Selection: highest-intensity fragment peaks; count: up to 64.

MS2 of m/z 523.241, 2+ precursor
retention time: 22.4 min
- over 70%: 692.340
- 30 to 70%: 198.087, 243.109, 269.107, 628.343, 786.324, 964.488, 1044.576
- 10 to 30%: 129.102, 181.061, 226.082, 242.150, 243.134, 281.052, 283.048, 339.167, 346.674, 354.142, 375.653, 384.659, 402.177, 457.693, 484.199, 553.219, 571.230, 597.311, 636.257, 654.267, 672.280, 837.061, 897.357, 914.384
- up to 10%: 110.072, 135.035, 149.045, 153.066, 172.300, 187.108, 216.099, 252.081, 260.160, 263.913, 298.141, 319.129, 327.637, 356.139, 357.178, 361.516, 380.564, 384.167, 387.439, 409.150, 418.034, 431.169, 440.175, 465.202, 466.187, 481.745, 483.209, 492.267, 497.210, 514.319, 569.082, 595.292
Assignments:
ion	m/z
H immonium	110.072
y2-H2O	242.150
y2-NH3	243.134
y2	260.160
b2	269.107
b6-H2O^2+	327.637
b3	356.139
y3-NH3	357.178
b7-H2O^2+	384.659
b8^2+	457.693
b4-H2O	466.187
b4	484.199
b5-H2O	553.219
b5	571.230
b6-H2O	654.267
b6	672.280
b7	786.324
b8-NH3	897.357
b8	914.384
Suggested sequence: MHSQSTNQL [99%]
PTMs: none
Calculated mass: 1044.4658 Da
Bonds covered: 7 of 8
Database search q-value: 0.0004
Protein match: Activin receptor type-1 (ACVR1, Q04771)
Protein's organism: Homo sapiens
Order not shown by the fragments: M1-H2

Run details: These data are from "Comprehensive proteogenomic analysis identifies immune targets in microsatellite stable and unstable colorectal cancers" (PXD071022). Organism(s): Homo sapiens. Sample conditions: material: primary tumor tissue (colon); clinical group: colorectal adenocarcinoma; extract: HLA class I peptides (W6/32 immunoprecipitation). These peptides were analyzed without prior protease digestion. What were the spectra measured on? Orbitrap Ascend.